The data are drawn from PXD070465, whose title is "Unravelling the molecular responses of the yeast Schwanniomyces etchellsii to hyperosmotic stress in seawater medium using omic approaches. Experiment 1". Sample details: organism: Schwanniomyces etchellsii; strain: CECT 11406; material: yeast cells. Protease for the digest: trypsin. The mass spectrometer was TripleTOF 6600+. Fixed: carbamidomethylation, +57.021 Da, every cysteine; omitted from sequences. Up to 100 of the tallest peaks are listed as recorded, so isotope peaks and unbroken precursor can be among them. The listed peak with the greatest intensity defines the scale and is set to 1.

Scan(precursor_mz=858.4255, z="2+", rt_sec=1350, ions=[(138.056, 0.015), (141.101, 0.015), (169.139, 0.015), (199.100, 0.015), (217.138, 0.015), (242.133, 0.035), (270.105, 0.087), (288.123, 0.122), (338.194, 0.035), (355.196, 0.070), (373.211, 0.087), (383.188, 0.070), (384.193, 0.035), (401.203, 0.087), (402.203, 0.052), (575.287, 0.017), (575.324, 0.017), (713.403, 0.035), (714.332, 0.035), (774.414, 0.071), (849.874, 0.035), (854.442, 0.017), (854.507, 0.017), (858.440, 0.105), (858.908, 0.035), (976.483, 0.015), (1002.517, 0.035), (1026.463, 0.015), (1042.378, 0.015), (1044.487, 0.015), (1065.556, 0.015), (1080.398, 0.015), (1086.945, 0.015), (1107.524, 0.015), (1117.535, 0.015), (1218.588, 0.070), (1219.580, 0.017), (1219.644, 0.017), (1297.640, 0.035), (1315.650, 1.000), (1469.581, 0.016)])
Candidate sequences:
1. EGTIPTDLDQATGLER	fairly high
Share of listed intensity explained: 72%
Observed mass: 1714.836 Da
Order not shown by the fragments: E1-T3, L8-D9, Q10-A11, T12-R16
Peak identities:
1315.650,y12
288.123,b3
270.105,b3-H2O
373.211,a4
401.203,b4
774.414,y7
383.188,b4-H2O
1218.588,y11
384.193,b4-H2O+i
714.332,b7
1002.517,y9
1297.640,y12-H2O
575.324,y5
1117.535,y10